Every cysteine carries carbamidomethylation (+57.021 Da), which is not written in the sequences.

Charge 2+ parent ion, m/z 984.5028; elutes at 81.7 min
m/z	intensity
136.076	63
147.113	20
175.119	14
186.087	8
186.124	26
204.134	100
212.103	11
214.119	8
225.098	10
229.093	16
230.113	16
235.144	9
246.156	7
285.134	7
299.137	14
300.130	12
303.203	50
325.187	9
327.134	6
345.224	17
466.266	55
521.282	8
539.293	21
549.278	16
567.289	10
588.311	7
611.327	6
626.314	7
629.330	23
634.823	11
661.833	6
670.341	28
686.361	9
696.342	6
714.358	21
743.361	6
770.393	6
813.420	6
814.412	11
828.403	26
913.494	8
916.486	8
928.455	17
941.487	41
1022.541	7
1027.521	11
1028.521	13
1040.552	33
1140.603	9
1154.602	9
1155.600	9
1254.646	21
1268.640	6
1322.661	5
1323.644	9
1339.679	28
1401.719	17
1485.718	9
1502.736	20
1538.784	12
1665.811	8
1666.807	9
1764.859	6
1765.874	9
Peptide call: GATLSHFNIVNNAYYVGK (prob. 0.99)
Formula: C90H134N24O26 | Share of listed intensity explained: 91% | Bonds covered: 14 of 17 | Protein: Medium-chain acyl-CoA ligase ACSF2, mitochondrial (acsf2, A0A8C4DG55) | Organism: Dicentrarchus labrax | Observed mass: 1966.991 Da | Order taken from the database: G1-T3, L4-S5
Marked peaks: 136.076 (imm. Y) | 147.113 (y1) | 186.087 (int(NA)) | 186.124 (y2-H2O) | 204.134 (y2) | 212.103 (b3-H2O) | 214.119 (int(VN)) | 225.098 (int(SH)) | 229.093 (int(NN)) | 230.113 (b3) | 285.134 (int(HF)) | 299.137 (int(YY-CO)) | 300.130 (int(NNA)) | 303.203 (y3) | 325.187 (b4-H2O) | 327.134 (int(YY)) | 466.266 (y4) | 539.293 (a6) | 549.278 (b6-H2O) | 567.289 (b6) | 626.314 (b12-NH3++) | 629.330 (y5) | 634.823 (b12++) | 661.833 (b13-NH3++) | 670.341 (b13++) | 686.361 (a7) | 696.342 (b7-H2O) | 714.358 (b7) | 743.361 (b14-NH3++) | 814.412 (y7) | 828.403 (b8) | 913.494 (a9) | 928.455 (y8) | 941.487 (b9) | 1022.541 (b10-H2O) | 1027.521 (y9) | 1028.521 (y9 M+1) | 1040.552 (b10) | 1140.603 (y10) | 1154.602 (b11) | 1155.600 (b11 M+1) | 1254.646 (y11) | 1268.640 (b12) | 1322.661 (b13-NH3) | 1339.679 (b13) | 1401.719 (y12) | 1485.718 (b14-NH3) | 1502.736 (b14) | 1538.784 (y13) | 1665.811 (b15) | 1666.807 (b15 M+1) | 1764.859 (b16) | 1765.874 (b16 M+1)

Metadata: Biological source: Dicentrarchus labrax. Experimental condition: material: liver; time: 85 days of feeding. Proteins were subjected to digestion with trypsin. MS used: Q Exactive.